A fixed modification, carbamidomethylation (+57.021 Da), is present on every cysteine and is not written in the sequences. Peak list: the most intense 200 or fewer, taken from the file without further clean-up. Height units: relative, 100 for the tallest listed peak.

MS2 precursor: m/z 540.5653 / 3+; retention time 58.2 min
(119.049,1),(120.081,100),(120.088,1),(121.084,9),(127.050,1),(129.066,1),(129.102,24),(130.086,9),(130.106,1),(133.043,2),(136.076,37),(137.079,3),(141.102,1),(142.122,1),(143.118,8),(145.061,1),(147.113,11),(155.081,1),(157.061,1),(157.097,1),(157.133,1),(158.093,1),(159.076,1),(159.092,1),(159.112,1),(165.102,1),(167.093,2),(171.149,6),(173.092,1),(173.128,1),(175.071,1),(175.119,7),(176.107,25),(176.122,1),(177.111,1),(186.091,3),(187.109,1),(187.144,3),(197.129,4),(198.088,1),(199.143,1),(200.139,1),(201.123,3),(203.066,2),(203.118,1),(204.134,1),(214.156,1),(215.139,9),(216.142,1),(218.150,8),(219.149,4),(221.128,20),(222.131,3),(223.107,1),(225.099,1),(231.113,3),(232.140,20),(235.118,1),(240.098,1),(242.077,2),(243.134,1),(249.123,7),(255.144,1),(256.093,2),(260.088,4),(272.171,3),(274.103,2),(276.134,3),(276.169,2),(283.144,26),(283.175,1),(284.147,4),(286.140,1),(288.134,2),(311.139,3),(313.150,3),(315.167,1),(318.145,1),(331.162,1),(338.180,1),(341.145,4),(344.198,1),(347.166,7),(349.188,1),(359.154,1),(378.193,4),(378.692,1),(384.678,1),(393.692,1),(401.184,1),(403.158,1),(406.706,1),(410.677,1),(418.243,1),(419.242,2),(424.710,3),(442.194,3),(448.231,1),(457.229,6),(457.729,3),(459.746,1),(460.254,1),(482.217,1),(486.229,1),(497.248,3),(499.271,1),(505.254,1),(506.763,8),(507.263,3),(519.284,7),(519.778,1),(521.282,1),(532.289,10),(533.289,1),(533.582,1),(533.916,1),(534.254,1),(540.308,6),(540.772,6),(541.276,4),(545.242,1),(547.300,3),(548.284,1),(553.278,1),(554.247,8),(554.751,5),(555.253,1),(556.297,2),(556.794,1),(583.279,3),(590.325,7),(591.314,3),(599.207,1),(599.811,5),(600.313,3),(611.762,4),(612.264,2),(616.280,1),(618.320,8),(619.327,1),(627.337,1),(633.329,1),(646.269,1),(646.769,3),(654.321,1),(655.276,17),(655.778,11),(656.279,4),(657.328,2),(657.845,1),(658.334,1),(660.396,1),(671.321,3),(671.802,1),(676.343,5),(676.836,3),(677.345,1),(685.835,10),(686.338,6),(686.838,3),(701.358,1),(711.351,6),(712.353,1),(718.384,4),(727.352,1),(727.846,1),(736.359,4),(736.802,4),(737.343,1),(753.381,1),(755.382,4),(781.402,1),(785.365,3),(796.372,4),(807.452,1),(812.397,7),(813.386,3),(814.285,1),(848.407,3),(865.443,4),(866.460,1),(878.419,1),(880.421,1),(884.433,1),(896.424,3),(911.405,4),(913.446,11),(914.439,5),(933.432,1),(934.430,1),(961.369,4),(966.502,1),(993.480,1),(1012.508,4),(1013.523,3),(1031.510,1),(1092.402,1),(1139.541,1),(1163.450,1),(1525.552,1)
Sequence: FYSDGSDHGTGFMAK (99%)
Mods: none | Calculated monoisotopic mass: 1618.6722 Da | Precursor error: +1.1 ppm | Intensity explained: 43% | Bond coverage: 12 of 14 | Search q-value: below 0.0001 | Species: Nematostella vectensis
Peak labels: 147.113 = y1, 218.150 = y2, 349.188 = y3, 553.278 = y5, 654.321 = y6, 711.351 = y7, 848.407 = y8, 424.710 = y8^2, 482.217 = y9^2, 554.247 = y11^2, 611.762 = y12^2, 655.276 = y13^2, 736.802 = y14^2, 311.139 = b2, 129.102 = y1-H2O, 130.086 = y1-NH3, 200.139 = y2-H2O, 201.123 = y2-NH3, 545.242 = y11-H2O^2, 646.269 = y13-H2O^2, 646.769 = y13-NH3^2, 283.144 = a2, 127.050 = GS-H2O internal, 145.061 = GS internal, 159.076 = GT internal, 175.071 = SD-CO internal, 203.066 = SD internal, 242.077 = SDG-H2O internal, 260.088 = SDG internal, 120.081 = Imm-F, 136.076 = Imm-Y, 121.084 = Imm-F isotope, 130.106 = y1-H2O isotope, 137.079 = Imm-Y isotope, 284.147 = a2 isotope, 554.751 = y11^2 isotope, 555.253 = y11^2 2nd isotope, 612.264 = y12^2 isotope, 655.778 = y13^2 isotope, 656.279 = y13^2 2nd isotope, 712.353 = y7 isotope

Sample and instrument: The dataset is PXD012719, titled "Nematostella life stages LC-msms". The sample was prepared from Nematostella vectensis. Peptides were produced with trypsin as the protease. Spectra were recorded on Q Exactive using HCD fragmentation.